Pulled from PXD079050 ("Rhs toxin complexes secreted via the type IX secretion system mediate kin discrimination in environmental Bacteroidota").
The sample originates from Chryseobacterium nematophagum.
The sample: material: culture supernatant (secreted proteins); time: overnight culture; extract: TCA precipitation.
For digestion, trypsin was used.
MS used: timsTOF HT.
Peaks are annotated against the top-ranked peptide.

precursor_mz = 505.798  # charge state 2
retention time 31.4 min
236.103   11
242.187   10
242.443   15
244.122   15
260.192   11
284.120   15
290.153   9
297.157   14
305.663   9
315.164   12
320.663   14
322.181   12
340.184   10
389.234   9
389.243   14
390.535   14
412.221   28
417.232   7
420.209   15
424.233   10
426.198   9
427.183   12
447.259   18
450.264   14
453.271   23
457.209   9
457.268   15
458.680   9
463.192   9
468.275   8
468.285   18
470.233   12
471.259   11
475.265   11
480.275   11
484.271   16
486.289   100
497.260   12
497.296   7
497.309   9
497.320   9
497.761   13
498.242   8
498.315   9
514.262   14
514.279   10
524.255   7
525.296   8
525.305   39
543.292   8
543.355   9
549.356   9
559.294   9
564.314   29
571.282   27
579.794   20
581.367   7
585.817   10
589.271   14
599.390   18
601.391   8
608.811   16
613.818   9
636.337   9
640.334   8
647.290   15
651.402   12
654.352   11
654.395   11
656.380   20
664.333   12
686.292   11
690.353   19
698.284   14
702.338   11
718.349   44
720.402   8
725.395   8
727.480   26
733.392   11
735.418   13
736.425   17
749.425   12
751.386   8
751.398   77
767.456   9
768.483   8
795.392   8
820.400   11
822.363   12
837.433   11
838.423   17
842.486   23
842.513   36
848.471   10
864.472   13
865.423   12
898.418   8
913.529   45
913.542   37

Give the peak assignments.
486.289 y4; 751.398 b7; 913.529 y8; 525.305 b5; 412.221 b4; 727.480 y6; 842.486 y7; 453.271 internal-IPEL; 468.285 y4-H2O; 457.268 y8²⁺; 284.120 b3; 389.243 y3; 864.472 b8; 315.164 internal-ADK; 733.392 b7-H2O; 260.192 y2; 242.187 y2-H2O; 424.233 b8-NH3²⁺; 340.184 internal-IPE; 497.309 a5; 468.275 internal-KIPE; 581.367 y5-H2O

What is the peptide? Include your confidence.
PADKIPELK (confident)